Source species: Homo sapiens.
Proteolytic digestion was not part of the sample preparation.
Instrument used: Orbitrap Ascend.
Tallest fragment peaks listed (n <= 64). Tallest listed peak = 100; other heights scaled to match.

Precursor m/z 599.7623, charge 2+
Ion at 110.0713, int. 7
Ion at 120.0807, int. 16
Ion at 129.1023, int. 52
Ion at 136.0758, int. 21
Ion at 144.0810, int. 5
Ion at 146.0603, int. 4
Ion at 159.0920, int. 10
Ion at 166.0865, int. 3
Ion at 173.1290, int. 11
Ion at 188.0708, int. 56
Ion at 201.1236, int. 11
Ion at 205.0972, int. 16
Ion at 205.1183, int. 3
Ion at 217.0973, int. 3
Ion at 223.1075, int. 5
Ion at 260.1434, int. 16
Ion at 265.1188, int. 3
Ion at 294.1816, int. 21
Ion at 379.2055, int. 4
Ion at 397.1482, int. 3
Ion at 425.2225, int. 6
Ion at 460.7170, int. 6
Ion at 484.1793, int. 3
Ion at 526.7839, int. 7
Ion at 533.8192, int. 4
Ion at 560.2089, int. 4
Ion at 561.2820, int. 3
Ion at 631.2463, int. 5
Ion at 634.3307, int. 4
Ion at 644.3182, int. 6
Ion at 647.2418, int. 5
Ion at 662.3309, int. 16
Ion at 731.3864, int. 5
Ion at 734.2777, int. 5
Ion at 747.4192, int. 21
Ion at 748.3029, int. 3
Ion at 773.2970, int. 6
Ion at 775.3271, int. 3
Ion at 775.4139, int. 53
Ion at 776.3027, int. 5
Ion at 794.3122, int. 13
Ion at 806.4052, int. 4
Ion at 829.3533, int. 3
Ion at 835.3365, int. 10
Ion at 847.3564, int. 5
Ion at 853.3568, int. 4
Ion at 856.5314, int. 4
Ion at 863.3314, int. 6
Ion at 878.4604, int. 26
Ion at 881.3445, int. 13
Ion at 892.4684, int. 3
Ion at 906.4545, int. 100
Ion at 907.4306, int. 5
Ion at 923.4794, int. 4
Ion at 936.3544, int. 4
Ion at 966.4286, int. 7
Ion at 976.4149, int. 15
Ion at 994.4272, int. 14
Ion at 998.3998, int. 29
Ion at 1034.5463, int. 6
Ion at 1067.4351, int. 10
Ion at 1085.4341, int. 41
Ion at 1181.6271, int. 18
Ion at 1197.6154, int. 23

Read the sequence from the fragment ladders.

At charge 2+, a precursor m/z of 599.7623 gives a neutral mass of 1197.510 Da.

The y ladder begins at 19.018 (water plus a proton) and is read from the C-terminus:
y1 205.0972: +186.0794 = W
y? 748.3029: +543.2057 = unidentified residues
y? 835.3365: +87.0336 = S
y? 998.3998: +163.0633 = Y
y? 1085.4341: +87.0343 = S
The whole peptide (MH+) lies 113.08 above the last y ion, matching L/I

b-ion ladder, read starting at the N-terminus, from a single proton (1.007):
b2 201.1236: +200.1163 = a gap that could be L/I + S, or T + V
b? 847.3564: +646.2328 = unidentified residues
b? 994.4272: +147.0708 = F
Interval from the last b ion to the full peptide (MH+ less H2O): 186.08 = W

Joining the ladders at b 847.3564 and y 748.3029: 396.13 = unidentified residues

Sequence with mass gaps: LSYS(396.13 Da)FW. Leu and Ile weigh the same, so both are written L.

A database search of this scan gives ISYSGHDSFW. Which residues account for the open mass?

396.13 Da is GHDS, whose residues add up to 396.139.
Total: 1197.509 Da calculated, 1197.510 Da from the precursor.

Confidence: almost certain, 99%
Fragment annotation:
m/z 1085.4341: y9
m/z 998.3998: y8
m/z 136.0758: Y immonium
m/z 205.0972: y1
m/z 120.0807: F immonium
m/z 976.4149: b9-18
m/z 994.4272: b9
m/z 173.1290: a2
m/z 201.1236: b2
m/z 835.3365: y7
m/z 159.0920: W immonium
m/z 110.0713: H immonium
m/z 966.4286: a9
m/z 847.3564: b8
m/z 397.1482: internal SGHD
m/z 829.3533: b8-18
m/z 748.3029: y6